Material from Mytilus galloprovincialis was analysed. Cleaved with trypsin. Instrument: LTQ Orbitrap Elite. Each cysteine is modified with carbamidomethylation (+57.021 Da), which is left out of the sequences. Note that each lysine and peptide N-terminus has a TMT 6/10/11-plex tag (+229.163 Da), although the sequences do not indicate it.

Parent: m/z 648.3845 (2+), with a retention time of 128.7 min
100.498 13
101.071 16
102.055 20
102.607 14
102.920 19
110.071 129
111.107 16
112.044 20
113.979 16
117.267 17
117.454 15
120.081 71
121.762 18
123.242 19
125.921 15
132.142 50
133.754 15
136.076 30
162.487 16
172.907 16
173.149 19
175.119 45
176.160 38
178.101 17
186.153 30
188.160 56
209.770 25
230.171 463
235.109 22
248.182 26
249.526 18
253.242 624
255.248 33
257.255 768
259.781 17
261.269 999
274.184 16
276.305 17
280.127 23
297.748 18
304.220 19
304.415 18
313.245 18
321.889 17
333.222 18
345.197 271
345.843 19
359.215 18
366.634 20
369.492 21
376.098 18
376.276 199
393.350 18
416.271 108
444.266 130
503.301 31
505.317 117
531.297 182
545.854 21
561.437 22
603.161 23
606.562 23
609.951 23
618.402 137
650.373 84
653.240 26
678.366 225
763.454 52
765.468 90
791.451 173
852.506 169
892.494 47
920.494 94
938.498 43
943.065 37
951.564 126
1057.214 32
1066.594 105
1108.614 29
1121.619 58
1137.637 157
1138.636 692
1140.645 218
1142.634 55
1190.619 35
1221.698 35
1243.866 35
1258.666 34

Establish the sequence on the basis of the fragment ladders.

Neutral precursor mass: 1294.754 Da, from m/z 648.3845 at charge 2+.

y series, C-terminal end first, starting from the mass of water plus a proton (19.018):
y1 376.276: +357.258 = K(+229.16)
y2 505.317: +129.041 = E
y3 618.402: +113.085 = L/I
y4 765.468: +147.066 = F
y5 852.506: +87.038 = S
y6 951.564: +99.058 = V
What is left from the last y ion to MH+: 344.20 = D with the terminal +229.16

b ladder, starting at 1.007 for a proton, read from the N-terminus:
b1 345.197: +344.190 = D with the terminal +229.16
b2 444.266: +99.069 = V
b3 531.297: +87.031 = S
b4 678.366: +147.069 = F
b5 791.451: +113.085 = L/I
b6 920.494: +129.043 = E
Delta (MH+ - H2O - last b): 357.26 = K(+229.16)

The match is DVSFLEK (calculated mass 1294.754 Da). Caveat: nothing in these steps tells L from I.

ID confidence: confident, 99%
Identified fragments:
- 376.28: y1
- 505.32: y2
- 618.40: y3
- 765.47: y4
- 852.51: y5
- 951.56: y6
- 345.20: b1
- 444.27: b2
- 531.30: b3
- 678.37: b4
- 791.45: b5
- 920.49: b6
- 416.27: a2
- 503.30: a3
- 650.37: a4
- 763.45: a5
- 892.49: a6
- 102.06: imm(E)
- 120.08: imm(F)
- 230.17: tag ion